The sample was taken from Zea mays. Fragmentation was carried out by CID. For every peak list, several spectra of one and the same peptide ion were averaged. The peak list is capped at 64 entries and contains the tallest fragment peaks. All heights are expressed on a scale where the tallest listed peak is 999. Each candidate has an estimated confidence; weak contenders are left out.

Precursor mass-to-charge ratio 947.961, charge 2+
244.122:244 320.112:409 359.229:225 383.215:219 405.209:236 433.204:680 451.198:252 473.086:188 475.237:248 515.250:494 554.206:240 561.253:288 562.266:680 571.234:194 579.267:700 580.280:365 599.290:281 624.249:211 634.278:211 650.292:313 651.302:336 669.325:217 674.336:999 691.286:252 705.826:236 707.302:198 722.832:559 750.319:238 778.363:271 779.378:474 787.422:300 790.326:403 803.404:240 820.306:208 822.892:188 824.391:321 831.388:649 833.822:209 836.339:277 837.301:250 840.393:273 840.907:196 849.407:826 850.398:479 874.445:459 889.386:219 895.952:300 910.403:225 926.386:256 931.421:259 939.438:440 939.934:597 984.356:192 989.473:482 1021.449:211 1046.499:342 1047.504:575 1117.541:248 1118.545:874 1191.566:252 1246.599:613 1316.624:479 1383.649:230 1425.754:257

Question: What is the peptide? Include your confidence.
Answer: YSSLQAQAGDSIGEEALR, 0.99

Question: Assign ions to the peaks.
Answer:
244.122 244 unknown
320.112 409 b(3)-H2O
359.229 225 y(3)
383.215 219 unknown
405.209 236 unknown
433.204 680 b(4)-H2O
451.198 252 b(4)
473.086 188 unknown
475.237 248 unknown
515.250 494 y(10)-NH3(2+)
554.206 240 unknown
561.253 288 b(5)-H2O
562.266 680 unknown
571.234 194 unknown
579.267 700 b(5)
580.280 365 b(5) isotope
599.290 281 y(5)-H2O
624.249 211 unknown
634.278 211 unknown
650.292 313 b(6)
651.302 336 unknown
669.325 217 unknown
674.336 999 y(6)
691.286 252 unknown
705.826 236 unknown
707.302 198 unknown
722.832 559 y(14)(2+)
750.319 238 unknown
778.363 271 b(7)
779.378 474 y(15)(2+)
787.422 300 y(7)
790.326 403 unknown
803.404 240 unknown
820.306 208 unknown
822.892 188 y(16)(2+)
824.391 321 unknown
831.388 649 b(8)-H2O
833.822 209 unknown
836.339 277 unknown
837.301 250 unknown
840.393 273 unknown
840.907 196 unknown
849.407 826 b(8)
850.398 479 b(8) isotope
874.445 459 y(8)
889.386 219 b(9)-NH3
895.952 300 unknown
910.403 225 unknown
926.386 256 unknown
931.421 259 unknown
939.438 440 parent-NH3(2+)
939.934 597 parent-NH3(2+) isotope
984.356 192 unknown
989.473 482 y(9)
1021.449 211 b(10)
1046.499 342 y(10)
1047.504 575 unknown
1117.541 248 y(11)
1118.545 874 unknown
1191.566 252 unknown
1246.599 613 unknown
1316.624 479 y(13)
1383.649 230 unknown
1425.754 257 unknown

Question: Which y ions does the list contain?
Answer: y3, y6, y7, y8, y9, y10, y11, y13, y14, y15 and y16.

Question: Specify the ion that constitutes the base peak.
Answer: At m/z 674.336 the ion is y(6), which denotes the last 6 residues (GEEALR), charge 1+.

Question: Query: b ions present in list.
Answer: b4, b5, b6, b7, b8 and b10.